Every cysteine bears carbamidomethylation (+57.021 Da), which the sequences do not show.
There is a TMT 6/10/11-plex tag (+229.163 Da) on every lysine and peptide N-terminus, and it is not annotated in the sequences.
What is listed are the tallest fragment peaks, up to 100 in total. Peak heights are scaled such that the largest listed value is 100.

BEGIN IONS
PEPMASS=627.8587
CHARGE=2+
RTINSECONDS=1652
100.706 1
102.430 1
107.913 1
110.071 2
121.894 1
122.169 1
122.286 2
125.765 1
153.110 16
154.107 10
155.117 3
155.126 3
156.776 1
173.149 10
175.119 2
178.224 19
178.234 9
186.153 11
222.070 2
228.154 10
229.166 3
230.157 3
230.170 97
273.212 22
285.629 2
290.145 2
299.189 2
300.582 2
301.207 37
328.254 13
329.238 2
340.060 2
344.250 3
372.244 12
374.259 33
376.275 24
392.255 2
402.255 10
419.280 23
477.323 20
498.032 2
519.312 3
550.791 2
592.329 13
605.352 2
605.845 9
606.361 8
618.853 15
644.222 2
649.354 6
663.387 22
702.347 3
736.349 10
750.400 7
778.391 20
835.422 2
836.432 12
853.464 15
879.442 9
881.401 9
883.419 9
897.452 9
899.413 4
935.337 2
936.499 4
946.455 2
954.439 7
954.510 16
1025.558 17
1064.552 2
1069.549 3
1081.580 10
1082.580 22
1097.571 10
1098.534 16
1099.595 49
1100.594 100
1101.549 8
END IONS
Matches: {"ATW[Trp->Kynurenin]GETK": 0.90}
Elemental formula: C50[13C]8H93N11[15N]2O17 | Theoretical neutral mass: 1253.7021 Da | Precursor mass error: +0.6 ppm | Explained intensity: 44% | Cleavages seen: 6 of 6 | Source protein: Calreticulin (Calr3, F7EM31) | Protein positions: 328-334 | Taxon: Rattus norvegicus | Neutral mass: 1253.703 Da
Fragment matches:
y_1 +K: 376.275
y_2 +T: 477.323
y_3 +E: 606.361
y_4 +G: 663.387
y_5 +W[Trp->Kynurenin]: 853.464
y_6 +T: 954.510
b_1 +A: 301.207
b_2 +T: 402.255
b_3 +W[Trp->Kynurenin]: 592.329
b_4 +G: 649.354
b_5 +E: 778.391
b_6 +T: 879.442
y_5-NH3: 836.432
y_6-H2O: 936.499
a_1: 273.212
a_2: 374.259
a_5: 750.400
prec-H2O++: 618.853
intact tag: 230.170

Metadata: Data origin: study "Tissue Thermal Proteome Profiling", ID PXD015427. Organism(s): Rattus norvegicus. The digesting enzyme was trypsin. Acquisition details: instrument Q Exactive, fragmentation HCD.